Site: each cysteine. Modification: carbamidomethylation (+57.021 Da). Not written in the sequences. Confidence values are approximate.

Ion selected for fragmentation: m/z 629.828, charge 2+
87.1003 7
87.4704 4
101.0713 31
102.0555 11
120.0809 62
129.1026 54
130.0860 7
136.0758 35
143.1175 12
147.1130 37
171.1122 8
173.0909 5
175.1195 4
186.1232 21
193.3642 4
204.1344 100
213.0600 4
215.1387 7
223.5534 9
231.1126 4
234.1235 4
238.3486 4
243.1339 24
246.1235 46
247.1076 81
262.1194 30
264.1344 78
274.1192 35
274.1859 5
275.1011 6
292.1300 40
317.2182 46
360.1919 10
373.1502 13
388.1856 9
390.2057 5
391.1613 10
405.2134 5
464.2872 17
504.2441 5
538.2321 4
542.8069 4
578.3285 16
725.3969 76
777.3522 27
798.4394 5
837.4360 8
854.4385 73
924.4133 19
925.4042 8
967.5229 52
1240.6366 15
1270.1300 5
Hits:
* QYIEFNFLGK (confidence 0.99)
Modified residues: none; Theoretical neutral mass: 1257.6394 Da; Share of listed intensity explained: 80%
What each peak is: 101.0713 [a1], 102.0555 [E immonium], 120.0809 [F immonium], 129.1026 [y1-H2O], 130.0860 [y1-NH3], 136.0758 [Y immonium], 143.1175 [internal-LG-CO], 147.1130 [y1], 171.1122 [internal-LG], 186.1232 [y2-H2O], 204.1344 [y2], 215.1387 [internal-IE-CO], 234.1235 [internal-FN-CO], 243.1339 [internal-IE], 262.1194 [internal-FN], 264.1344 [a2], 274.1192 [b2-H2O], 275.1011 [b2-NH3], 292.1300 [b2], 317.2182 [y3], 373.1502 [internal-EFN-H2O], 388.1856 [b3-NH3], 391.1613 [internal-EFN], 405.2134 [b3], 464.2872 [y4], 504.2441 [internal-IEFN], 538.2321 [internal-EFNF], 578.3285 [y5], 725.3969 [y6], 777.3522 [b6-H2O], 854.4385 [y7], 925.4042 [b7-NH3], 967.5229 [y8]

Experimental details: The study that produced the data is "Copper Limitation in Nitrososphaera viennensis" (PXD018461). Derived from Nitrososphaera viennensis EN76. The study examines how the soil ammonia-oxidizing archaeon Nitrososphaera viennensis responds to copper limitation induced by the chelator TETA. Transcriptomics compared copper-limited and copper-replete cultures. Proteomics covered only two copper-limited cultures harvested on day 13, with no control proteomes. Recorded for this sample: strain: EN76; material: cells; treatment: copper limitation (TETA chelator); time: 13 days; extract: TRIzol protein extract. The proteins were cleaved with trypsin. Measurements were performed with Q Exactive Plus as the instrument. The software merged each recognised isotope cluster into one peak at charge 1.